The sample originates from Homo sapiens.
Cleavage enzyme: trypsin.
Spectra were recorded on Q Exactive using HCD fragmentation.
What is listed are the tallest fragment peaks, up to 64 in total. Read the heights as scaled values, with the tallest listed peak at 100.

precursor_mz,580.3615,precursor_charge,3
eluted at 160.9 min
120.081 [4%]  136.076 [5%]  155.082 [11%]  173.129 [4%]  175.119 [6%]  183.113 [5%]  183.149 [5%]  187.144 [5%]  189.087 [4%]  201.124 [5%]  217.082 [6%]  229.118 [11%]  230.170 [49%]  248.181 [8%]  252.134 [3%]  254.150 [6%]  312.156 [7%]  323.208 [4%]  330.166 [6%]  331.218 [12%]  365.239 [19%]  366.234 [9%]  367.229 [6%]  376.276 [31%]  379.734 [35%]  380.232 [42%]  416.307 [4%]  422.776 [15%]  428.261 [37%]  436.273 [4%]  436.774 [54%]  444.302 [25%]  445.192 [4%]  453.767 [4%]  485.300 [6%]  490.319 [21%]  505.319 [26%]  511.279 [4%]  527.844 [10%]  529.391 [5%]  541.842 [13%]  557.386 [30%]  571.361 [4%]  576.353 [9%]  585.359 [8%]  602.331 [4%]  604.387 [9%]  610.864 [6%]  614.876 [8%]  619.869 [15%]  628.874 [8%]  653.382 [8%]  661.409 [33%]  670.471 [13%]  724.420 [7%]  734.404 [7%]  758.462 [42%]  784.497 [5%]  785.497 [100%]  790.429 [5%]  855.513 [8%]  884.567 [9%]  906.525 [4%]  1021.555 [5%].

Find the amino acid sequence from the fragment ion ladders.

With m/z 580.3615 and charge 3+, the precursor has a neutral mass of 1738.063 Da.

The y ions, taken from the C-terminus, build up from water plus a proton (19.018):
y1 376.276: +357.258 = K(+229.16)
y2 505.319: +129.043 = E
y3 604.387: +99.068 = V
y4 661.409: +57.022 = G
y5 758.462: +97.053 = P
y6 855.513: +97.051 = P
From the last y ion to the intact peptide (MH+): 883.56 = residues left unassigned

b ladder as read from the N-terminus, with a proton (1.007) as the base:
b1 331.218: +330.211 = T with the terminal +229.16
b2 444.302: +113.084 = L/I
b3 557.386: +113.084 = L/I
b4 670.471: +113.085 = L/I
b5 785.497: +115.026 = D
b6 884.567: +99.070 = V

The match is the peptide [TMT6plex]-TLILDVPPGVEK[TMT6plex]. Its calculated mass is 1738.065 Da. The mass differences alone cannot distinguish L from I.

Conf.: high
Labelled peaks: 376.276 (y1); 505.319 (y2); 604.387 (y3); 661.409 (y4); 758.462 (y5); 379.734 (y5^2); 855.513 (y6); 428.261 (y6^2); 331.218 (b1); 444.302 (b2); 557.386 (b3); 670.471 (b4); 785.497 (b5); 884.567 (b6); 416.307 (a2); 529.391 (a3); 155.082 (internal PG); 201.124 (internal LD-CO); 229.118 (internal LD); 252.134 (internal PPG); 254.150 (internal PGV); 312.156 (internal DVP); 230.170 (tag ion)